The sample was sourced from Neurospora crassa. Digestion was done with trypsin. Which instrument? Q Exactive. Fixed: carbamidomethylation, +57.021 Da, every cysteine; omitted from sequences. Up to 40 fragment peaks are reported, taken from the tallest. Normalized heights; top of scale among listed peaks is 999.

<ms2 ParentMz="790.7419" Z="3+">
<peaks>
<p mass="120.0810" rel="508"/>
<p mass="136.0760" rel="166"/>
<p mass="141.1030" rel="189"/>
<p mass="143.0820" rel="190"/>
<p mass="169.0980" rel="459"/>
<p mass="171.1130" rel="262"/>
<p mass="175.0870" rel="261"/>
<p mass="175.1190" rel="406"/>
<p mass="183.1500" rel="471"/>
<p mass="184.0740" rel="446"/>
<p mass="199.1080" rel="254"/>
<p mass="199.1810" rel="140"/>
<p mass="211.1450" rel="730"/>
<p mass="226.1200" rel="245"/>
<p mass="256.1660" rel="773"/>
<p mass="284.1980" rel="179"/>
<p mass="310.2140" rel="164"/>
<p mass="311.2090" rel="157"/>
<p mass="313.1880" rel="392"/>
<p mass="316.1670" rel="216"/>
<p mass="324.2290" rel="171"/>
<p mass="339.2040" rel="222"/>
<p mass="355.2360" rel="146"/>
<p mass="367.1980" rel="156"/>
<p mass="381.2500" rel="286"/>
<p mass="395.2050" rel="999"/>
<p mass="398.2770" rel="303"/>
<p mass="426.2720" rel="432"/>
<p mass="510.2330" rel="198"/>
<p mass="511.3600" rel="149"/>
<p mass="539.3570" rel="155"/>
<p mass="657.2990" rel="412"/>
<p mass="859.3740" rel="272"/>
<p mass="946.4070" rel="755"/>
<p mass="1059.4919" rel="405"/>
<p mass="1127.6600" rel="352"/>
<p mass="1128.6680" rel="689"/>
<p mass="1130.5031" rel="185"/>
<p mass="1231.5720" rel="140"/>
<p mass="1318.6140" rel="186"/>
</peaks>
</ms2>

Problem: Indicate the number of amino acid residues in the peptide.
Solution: Length: 22 residues.

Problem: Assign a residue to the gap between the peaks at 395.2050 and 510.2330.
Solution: Observed difference: 115.0280. Matching residue: aspartate (D). Residue mass: 115.0269.

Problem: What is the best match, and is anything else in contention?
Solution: AALLGLPTPAFSTALSW(ox)FDGYR
Confidence: high

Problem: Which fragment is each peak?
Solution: y1 at 175.12, y3 at 395.21, y4 at 510.23, y5 at 657.30, y6 at 859.37, y7 at 946.41, y8 at 1059.49, y10 at 1231.57, y11 at 1318.61, b2 at 143.08, b3 at 256.17, b5 at 426.27, b6 at 539.36, a5 at 398.28, a6 at 511.36, int(PA-CO) at 141.10, int(PA) at 169.10, int(LG) at 171.11, int(LP-CO) at 183.15, int(PT) at 199.11, int(LP) at 211.15, int(LLG) at 284.20, int(PAF) at 316.17, int(ALLG) at 355.24, int(PTPA) at 367.20, int(LGLP) at 381.25, F immonium at 120.08, Y immonium at 136.08

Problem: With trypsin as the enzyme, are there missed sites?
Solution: None.

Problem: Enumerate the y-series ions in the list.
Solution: y1, y3, y4, y5, y6, y7, y8, y10 and y11.